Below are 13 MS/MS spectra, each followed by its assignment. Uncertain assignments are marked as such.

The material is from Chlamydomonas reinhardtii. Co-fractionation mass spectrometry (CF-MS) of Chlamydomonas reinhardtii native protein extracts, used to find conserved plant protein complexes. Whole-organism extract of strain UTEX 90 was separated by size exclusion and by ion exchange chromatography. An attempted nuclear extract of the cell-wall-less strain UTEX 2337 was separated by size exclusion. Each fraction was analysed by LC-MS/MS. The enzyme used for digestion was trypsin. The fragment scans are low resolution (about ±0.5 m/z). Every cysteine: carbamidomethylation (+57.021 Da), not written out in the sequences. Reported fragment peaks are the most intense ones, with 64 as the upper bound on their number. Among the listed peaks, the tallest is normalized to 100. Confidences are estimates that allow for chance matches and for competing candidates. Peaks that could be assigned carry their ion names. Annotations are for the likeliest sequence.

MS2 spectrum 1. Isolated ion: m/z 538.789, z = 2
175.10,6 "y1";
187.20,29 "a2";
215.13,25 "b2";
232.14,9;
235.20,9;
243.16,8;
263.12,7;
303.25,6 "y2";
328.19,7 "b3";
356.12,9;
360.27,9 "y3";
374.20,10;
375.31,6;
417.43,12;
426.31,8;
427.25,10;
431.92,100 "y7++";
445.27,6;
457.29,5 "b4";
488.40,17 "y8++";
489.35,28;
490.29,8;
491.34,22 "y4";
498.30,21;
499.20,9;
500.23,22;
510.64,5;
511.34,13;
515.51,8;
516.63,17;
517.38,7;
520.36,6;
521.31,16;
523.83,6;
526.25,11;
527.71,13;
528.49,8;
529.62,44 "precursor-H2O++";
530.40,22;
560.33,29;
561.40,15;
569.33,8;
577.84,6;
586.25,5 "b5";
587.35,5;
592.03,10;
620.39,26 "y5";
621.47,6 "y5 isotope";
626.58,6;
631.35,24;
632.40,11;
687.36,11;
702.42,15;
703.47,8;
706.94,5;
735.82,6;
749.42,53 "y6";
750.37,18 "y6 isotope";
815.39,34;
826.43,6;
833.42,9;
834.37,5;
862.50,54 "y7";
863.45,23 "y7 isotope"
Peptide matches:
1. TLIEEMGKR: 99%
Precursor neutral mass: 1075.563 Da

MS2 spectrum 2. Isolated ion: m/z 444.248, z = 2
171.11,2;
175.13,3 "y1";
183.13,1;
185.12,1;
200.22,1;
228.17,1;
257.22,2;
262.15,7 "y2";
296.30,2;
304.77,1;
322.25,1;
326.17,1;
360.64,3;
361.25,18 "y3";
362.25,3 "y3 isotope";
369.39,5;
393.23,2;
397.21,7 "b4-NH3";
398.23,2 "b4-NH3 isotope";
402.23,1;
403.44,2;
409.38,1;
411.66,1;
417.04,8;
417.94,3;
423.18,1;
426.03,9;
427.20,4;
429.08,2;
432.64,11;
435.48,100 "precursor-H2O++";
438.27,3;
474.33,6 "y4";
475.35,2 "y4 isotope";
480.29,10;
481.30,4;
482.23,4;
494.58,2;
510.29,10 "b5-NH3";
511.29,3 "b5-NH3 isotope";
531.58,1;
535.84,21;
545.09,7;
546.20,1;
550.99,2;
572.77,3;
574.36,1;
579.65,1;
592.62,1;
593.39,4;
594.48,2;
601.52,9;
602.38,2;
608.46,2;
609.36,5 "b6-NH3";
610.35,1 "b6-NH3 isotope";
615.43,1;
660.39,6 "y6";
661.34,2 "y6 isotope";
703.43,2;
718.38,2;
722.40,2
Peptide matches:
1. QVDAIVSR: 95%
Precursor neutral mass: 886.481 Da

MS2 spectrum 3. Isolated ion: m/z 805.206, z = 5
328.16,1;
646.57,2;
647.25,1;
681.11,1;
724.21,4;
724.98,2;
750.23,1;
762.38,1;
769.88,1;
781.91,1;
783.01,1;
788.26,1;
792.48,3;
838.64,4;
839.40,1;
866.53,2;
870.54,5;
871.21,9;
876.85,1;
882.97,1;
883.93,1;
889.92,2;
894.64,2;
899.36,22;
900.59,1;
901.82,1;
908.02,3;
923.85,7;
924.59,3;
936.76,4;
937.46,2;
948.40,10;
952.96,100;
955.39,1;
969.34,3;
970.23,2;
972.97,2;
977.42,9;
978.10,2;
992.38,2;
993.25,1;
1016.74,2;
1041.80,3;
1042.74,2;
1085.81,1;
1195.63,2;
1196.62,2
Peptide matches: no confident match
Precursor neutral mass: 4020.994 Da

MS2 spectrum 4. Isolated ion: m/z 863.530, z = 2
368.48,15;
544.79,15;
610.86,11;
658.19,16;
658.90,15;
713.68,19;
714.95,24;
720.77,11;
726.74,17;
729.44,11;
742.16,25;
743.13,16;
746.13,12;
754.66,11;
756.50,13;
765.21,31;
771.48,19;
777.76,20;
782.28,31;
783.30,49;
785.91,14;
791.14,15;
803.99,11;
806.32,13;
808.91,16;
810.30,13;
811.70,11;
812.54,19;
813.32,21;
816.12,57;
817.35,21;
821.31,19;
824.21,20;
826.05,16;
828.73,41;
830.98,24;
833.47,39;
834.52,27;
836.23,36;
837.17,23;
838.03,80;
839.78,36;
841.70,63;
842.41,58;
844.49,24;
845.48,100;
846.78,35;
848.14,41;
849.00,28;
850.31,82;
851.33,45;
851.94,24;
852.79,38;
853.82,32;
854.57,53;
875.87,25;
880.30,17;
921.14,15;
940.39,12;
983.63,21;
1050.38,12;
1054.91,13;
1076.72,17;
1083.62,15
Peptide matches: no reliable match
Precursor neutral mass: 1725.045 Da

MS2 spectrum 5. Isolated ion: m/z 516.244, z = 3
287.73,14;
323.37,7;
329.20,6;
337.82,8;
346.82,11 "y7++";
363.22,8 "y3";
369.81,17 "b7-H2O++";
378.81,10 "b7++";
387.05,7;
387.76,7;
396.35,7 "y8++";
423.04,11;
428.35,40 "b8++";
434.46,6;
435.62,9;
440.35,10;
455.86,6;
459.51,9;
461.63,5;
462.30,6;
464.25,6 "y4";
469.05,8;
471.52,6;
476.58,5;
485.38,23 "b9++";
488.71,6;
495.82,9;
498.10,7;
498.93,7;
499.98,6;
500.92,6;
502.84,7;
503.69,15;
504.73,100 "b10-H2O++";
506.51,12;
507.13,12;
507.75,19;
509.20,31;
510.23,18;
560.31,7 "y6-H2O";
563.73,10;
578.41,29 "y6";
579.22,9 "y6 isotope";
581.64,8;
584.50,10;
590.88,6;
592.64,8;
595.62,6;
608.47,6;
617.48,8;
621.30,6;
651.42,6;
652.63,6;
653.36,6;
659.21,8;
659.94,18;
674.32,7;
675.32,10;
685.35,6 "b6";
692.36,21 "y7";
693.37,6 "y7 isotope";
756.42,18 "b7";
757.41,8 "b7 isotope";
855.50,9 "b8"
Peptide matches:
1. KQDDPTAVNGGTGMR: 90%
Precursor neutral mass: 1545.710 Da

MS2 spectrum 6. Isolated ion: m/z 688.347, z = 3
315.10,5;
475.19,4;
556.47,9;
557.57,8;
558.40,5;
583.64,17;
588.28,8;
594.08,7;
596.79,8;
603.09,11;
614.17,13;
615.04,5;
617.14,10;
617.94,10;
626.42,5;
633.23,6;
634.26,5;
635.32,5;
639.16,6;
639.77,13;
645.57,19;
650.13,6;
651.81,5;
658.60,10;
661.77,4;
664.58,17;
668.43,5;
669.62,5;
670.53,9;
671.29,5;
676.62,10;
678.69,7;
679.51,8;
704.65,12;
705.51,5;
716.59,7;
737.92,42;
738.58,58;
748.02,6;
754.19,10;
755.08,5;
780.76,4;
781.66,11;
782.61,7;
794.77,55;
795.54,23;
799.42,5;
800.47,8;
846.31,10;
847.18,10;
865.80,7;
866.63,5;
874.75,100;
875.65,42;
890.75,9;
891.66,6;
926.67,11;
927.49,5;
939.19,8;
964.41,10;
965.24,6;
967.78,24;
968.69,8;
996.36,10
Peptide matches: not identified
Precursor neutral mass: 2062.019 Da

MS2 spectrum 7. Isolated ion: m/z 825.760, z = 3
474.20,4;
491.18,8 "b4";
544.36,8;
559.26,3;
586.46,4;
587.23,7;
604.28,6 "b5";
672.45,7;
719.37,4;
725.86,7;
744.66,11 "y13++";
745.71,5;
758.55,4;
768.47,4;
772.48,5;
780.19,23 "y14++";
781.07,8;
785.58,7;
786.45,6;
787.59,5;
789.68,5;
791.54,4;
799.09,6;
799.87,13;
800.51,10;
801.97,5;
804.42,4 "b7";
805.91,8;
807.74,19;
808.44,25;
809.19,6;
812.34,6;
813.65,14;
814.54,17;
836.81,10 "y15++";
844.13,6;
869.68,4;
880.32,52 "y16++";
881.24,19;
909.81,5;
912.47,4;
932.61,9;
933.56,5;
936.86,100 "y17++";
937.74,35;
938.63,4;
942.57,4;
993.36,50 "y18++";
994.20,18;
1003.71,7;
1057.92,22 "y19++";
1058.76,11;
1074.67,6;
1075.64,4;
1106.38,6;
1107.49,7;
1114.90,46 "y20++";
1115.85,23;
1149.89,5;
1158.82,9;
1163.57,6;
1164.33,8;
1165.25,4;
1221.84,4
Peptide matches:
1. CSNEILSIAAMLSSPNVFLRPR: 90%
Precursor neutral mass: 2474.258 Da

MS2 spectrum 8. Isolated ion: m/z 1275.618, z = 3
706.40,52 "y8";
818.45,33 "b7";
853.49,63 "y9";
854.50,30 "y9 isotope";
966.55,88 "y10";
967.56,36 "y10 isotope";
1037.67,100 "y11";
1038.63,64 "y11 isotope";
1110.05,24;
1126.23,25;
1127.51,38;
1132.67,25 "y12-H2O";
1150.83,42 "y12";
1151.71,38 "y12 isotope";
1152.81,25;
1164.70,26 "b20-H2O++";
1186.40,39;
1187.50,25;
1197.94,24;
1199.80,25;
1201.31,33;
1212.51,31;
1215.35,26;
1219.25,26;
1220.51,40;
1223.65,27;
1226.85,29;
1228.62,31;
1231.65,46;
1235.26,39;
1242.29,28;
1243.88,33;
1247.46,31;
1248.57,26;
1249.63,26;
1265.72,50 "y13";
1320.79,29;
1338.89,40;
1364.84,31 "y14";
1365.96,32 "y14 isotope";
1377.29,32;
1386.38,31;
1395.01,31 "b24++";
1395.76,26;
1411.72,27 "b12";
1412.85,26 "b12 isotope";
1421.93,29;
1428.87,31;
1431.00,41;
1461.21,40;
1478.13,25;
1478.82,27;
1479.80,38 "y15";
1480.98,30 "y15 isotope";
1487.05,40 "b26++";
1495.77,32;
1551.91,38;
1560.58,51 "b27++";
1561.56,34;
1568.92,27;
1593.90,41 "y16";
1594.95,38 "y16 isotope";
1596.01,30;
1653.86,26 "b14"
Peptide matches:
1. KQEFEGVSYTIEELTENSFNDVDIALFSAGGSISK: 90%
Precursor neutral mass: 3823.832 Da

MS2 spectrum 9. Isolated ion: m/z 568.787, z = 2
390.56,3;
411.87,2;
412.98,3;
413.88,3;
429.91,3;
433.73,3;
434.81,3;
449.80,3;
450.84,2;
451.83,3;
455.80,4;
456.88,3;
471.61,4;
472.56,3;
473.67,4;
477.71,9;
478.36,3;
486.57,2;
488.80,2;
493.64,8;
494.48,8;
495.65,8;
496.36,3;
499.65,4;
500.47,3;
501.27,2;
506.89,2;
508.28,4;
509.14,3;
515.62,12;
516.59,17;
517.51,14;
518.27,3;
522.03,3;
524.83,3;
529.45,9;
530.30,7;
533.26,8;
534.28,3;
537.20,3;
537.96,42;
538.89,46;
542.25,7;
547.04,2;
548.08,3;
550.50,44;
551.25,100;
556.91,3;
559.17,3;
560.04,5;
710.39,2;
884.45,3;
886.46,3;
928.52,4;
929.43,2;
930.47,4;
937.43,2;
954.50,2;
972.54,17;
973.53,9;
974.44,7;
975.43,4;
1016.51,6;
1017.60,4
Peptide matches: unassigned
Precursor neutral mass: 1135.559 Da

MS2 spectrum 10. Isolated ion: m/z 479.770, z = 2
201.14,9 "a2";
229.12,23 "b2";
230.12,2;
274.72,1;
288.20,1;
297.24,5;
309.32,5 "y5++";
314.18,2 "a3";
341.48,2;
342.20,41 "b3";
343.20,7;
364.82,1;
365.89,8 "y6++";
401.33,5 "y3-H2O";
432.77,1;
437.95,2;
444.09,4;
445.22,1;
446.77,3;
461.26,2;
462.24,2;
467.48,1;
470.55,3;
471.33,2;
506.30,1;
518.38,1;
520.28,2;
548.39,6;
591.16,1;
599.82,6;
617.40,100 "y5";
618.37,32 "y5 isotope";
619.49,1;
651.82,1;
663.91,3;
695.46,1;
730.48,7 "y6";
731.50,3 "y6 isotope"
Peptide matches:
1. DLIPTLMR: 65%
Precursor neutral mass: 957.525 Da

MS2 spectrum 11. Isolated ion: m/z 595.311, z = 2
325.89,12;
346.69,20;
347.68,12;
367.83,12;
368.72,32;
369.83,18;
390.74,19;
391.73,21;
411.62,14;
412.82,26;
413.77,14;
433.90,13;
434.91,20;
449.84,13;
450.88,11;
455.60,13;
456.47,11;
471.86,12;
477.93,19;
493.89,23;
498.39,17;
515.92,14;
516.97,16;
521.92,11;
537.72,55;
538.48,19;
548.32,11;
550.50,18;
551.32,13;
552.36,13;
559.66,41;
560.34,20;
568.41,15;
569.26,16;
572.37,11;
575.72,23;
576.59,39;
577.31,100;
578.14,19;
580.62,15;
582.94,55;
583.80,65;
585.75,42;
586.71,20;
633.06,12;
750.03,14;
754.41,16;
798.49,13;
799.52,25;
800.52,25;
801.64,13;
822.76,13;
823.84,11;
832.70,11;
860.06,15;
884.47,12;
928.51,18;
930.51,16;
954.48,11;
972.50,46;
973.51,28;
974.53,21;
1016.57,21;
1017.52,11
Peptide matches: unidentified
Precursor neutral mass: 1188.607 Da

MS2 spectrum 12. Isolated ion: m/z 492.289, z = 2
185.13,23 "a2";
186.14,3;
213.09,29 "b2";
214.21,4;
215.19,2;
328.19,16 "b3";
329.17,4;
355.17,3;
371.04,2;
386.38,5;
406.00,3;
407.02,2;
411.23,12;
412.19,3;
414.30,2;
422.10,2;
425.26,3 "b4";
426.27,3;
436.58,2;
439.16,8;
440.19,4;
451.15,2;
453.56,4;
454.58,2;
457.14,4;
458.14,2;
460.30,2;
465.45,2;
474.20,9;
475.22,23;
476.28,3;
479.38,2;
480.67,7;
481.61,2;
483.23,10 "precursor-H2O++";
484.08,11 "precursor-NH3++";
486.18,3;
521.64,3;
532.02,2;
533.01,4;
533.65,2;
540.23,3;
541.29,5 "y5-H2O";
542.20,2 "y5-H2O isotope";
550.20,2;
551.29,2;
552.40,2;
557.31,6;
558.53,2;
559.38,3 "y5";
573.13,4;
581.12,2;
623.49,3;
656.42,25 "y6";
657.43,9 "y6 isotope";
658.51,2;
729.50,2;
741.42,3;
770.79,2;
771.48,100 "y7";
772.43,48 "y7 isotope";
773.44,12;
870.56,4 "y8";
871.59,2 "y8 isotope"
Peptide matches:
1. LVDPEVLAK: 75%
Precursor neutral mass: 982.563 Da

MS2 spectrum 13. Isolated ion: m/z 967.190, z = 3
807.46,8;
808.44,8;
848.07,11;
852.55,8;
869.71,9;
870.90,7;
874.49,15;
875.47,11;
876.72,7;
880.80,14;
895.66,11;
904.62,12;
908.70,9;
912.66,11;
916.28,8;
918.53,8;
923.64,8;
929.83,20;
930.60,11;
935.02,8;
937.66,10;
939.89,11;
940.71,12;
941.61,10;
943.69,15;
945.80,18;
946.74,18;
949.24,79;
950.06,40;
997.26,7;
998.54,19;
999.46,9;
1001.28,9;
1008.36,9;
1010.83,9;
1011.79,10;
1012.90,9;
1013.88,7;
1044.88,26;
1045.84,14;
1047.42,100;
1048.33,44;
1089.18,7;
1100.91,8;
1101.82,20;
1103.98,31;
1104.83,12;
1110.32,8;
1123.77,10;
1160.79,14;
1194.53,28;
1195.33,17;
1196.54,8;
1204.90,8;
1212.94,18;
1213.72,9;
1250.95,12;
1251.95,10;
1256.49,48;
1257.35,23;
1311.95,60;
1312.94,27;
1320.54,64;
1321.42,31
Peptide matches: no reliable match
Precursor neutral mass: 2898.548 Da